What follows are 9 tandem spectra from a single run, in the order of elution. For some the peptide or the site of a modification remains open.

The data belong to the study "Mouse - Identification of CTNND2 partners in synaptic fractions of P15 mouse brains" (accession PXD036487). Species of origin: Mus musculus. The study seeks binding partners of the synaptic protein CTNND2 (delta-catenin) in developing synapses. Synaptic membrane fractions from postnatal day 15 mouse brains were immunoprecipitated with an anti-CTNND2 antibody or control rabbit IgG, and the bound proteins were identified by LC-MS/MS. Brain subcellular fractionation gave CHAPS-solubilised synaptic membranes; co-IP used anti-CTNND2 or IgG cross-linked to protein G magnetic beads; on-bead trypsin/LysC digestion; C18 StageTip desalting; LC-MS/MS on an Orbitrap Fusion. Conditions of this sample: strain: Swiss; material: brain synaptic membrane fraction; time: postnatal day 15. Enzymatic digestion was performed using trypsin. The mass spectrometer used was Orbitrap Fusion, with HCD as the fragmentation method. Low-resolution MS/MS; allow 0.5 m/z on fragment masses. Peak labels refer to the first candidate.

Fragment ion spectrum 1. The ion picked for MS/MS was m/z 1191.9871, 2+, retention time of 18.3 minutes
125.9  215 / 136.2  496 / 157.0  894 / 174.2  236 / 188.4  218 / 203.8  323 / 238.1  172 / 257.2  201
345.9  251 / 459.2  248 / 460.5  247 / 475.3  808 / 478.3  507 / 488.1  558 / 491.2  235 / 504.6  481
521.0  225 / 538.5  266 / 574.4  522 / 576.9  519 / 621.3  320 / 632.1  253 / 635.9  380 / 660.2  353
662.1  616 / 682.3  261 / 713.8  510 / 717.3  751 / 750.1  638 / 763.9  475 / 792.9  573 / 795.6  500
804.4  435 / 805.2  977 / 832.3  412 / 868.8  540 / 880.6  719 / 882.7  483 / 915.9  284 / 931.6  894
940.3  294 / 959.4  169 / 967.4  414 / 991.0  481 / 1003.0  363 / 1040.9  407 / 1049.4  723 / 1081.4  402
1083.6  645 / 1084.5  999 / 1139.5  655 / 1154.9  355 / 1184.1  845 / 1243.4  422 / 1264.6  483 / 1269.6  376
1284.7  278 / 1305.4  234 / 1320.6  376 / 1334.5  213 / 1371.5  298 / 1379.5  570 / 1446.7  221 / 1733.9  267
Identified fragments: no ion series assigned
Leading candidate: no peptide assigned

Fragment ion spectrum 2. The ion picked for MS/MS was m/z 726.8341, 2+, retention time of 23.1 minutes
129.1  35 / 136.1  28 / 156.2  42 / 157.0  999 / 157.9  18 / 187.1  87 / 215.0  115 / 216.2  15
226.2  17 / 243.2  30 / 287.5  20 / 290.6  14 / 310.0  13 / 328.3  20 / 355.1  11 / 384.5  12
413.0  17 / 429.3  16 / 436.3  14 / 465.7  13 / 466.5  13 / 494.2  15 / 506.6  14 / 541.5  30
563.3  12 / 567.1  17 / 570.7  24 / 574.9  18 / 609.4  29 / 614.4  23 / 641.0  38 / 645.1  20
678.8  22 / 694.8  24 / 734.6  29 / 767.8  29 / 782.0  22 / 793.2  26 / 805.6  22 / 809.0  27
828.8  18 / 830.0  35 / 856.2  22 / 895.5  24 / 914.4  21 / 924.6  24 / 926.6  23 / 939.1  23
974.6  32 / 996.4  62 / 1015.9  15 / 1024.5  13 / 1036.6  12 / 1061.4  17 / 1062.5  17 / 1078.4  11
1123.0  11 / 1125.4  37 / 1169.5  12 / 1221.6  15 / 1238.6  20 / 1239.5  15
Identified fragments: no ion series assigned
Leading candidate: not identified

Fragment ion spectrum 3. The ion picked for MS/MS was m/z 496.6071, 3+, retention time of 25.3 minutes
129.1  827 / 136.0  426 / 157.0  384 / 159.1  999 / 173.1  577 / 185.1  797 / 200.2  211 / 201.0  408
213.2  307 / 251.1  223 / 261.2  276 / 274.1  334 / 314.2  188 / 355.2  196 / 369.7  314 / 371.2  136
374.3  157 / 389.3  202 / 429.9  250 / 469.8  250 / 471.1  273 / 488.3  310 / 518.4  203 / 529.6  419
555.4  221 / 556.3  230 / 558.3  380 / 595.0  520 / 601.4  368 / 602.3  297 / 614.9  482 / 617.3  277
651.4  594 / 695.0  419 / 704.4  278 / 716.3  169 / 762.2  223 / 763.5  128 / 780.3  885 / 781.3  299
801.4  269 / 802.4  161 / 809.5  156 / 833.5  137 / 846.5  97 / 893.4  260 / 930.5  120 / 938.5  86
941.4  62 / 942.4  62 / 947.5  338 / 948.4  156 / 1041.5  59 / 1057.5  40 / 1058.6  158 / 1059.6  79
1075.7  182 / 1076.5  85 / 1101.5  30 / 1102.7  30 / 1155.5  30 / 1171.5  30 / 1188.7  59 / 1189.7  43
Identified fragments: 261.2 y2, 389.3 y3, 518.4 y4, 617.3 y5, 704.4 y6, 833.5 y7, 947.5 y8, 1075.7 y9, 1188.7 y10, 595.0 y10(2+), 651.4 y11(2+), 695.0 y12(2+), 129.1 y1-18, 371.2 y3-18, 1057.5 y9-18, 1171.5 y10-17, 159.1 a2, 948.4 y8 13C, 1076.5 y9 13C, 1189.7 y10 13C
Leading candidate: VSLLQNESVEKNK, very strong
Modified residues: none
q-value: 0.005

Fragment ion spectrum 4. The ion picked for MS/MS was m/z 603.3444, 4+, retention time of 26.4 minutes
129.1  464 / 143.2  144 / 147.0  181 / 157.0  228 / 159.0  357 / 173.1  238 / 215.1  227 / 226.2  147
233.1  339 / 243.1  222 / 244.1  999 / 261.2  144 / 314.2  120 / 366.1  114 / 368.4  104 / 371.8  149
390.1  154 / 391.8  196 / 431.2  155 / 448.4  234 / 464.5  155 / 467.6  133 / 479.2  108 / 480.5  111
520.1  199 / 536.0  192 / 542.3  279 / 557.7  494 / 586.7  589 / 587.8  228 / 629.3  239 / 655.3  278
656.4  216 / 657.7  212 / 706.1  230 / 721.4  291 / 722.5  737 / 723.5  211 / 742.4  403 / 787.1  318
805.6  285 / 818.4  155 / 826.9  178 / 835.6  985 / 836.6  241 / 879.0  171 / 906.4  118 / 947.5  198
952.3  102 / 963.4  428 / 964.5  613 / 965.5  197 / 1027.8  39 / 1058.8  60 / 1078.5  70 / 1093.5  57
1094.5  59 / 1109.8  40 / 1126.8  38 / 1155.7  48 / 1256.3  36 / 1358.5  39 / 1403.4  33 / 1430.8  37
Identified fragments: no ion series assigned
Leading candidate: none found

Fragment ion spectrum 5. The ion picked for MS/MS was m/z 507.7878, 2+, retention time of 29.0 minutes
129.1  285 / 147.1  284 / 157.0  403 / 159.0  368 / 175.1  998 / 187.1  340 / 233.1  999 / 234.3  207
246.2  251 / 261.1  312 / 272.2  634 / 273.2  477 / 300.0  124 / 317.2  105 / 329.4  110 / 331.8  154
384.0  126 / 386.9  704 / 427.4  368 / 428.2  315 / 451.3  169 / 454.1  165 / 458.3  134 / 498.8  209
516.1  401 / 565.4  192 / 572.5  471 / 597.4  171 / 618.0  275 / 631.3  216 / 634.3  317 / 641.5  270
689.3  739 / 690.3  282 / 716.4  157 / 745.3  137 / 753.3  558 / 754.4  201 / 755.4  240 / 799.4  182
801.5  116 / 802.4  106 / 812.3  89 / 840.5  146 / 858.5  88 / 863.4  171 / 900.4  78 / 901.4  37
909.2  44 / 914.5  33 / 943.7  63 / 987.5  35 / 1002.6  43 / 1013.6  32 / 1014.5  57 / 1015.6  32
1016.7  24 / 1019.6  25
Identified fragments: 175.1 y1, 516.1 y4, 631.3 y5, 858.5 y7, 384.0 b3, 840.5 b7, 157.0 y1-18, 129.1 a1, 812.3 a7, 498.8 precursor-18(2+)
Leading candidate: RVQDVIER, weak

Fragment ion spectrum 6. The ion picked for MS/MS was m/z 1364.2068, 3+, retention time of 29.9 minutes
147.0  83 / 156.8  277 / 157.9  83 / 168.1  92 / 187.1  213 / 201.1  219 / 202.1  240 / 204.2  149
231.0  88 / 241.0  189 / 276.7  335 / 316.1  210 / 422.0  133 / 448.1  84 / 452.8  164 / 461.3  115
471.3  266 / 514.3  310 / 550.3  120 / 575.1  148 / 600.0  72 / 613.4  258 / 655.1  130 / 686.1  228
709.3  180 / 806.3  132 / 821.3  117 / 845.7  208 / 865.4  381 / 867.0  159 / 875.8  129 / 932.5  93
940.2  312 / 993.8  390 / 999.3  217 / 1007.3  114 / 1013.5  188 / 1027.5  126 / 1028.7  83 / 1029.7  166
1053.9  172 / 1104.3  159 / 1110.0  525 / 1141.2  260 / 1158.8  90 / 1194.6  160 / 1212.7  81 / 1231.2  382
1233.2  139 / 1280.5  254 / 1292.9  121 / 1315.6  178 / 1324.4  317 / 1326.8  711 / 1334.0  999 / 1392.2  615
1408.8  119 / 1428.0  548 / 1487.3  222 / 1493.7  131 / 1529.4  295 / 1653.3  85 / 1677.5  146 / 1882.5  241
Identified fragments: no ion series assigned
Leading candidate: none found

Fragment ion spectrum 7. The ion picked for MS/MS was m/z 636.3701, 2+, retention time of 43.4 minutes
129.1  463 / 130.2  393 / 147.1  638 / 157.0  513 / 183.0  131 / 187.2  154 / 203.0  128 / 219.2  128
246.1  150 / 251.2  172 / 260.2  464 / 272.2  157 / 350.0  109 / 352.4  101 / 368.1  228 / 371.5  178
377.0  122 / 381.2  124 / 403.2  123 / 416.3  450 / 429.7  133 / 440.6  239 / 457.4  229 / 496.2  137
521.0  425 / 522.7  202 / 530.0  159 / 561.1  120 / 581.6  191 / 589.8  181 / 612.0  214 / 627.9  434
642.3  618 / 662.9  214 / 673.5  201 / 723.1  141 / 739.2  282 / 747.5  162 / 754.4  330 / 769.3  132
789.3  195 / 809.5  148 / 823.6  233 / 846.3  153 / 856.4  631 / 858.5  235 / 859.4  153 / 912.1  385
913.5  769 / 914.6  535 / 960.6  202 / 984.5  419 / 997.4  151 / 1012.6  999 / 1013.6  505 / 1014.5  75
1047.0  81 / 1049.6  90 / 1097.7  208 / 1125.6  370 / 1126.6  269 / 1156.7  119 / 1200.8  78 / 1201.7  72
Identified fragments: 147.1 y1, 260.2 y2, 416.3 y4, 858.5 y8, 429.7 y8(2+), 642.3 b6, 856.4 b8, 913.5 b9, 457.4 b9(2+), 1012.6 b10, 1125.6 b11, 129.1 a1, 859.4 y8 13C, 914.6 b9 13C, 1013.6 b10 13C, 1126.6 b11 13C
Leading candidate: RVASLDVDGVIK, strong
Modified residues: none
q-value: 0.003

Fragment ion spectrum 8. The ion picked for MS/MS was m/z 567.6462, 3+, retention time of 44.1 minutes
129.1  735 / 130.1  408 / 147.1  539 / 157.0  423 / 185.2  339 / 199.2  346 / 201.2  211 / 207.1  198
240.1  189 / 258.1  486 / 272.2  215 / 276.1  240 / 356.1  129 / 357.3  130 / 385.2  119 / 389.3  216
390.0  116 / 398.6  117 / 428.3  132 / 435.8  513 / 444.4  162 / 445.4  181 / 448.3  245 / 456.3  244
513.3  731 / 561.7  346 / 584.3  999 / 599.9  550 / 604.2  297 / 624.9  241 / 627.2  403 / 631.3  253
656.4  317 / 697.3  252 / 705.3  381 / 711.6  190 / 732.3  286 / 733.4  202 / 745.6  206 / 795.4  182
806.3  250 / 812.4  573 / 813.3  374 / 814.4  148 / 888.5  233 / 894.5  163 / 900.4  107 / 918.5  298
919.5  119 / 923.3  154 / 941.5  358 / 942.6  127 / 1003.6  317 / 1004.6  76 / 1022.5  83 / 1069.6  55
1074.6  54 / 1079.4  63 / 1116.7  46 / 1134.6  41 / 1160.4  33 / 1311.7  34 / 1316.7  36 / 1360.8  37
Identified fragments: 147.1 y1, 276.1 y2, 389.3 y3, 631.3 y5, 888.5 y7, 1003.6 y8, 1116.7 y9, 272.2 b2, 385.2 b3, 456.3 b4, 513.3 b5, 584.3 b6, 697.3 b7, 812.4 b8, 941.5 b9, 1069.6 b10, 599.9 b11(2+), 1311.7 b12, 656.4 b12(2+), 258.1 y2-18, 795.4 b8-17, 129.1 a1 or y1-18, 357.3 b10(3+) or a3, 813.3 b8 13C, 942.6 b9 13C, 1004.6 y8 13C
Leading candidate: RDLAGALDEKELIEK as its M+1 isotope, strong
Modified residues: none

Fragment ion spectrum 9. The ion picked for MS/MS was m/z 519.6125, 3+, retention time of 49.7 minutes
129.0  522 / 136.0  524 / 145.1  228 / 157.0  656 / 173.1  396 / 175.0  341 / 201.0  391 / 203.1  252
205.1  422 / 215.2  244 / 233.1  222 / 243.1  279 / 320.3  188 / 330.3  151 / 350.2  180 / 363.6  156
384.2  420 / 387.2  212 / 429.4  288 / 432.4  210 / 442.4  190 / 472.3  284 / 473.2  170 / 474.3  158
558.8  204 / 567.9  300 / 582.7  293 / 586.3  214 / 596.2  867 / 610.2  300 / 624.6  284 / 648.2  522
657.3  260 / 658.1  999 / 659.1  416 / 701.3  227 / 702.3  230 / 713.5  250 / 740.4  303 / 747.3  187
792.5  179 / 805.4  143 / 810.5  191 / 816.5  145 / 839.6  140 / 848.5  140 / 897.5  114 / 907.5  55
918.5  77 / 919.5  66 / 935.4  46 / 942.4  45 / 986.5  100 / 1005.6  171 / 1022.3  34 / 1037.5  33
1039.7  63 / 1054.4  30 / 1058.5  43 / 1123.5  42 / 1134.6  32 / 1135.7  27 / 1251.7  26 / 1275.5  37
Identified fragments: 175.0 y1, 203.1 y3(2+), 648.2 y5, 747.3 y6, 848.5 y7, 701.3 y12(2+), 136.0 b2(2+), 384.2 b3, 596.2 b5, 810.5 b7, 1251.7 b11, 157.0 y1-18, 387.2 y3-18, 472.3 y8-18(2+), 1058.5 y9-18, 1134.6 b10-18, 567.9 b10-18(2+), 129.0 a1, 1135.7 b10-18 13C
Leading candidate: RINPDLTVENVMR, strong
Modified residues: none
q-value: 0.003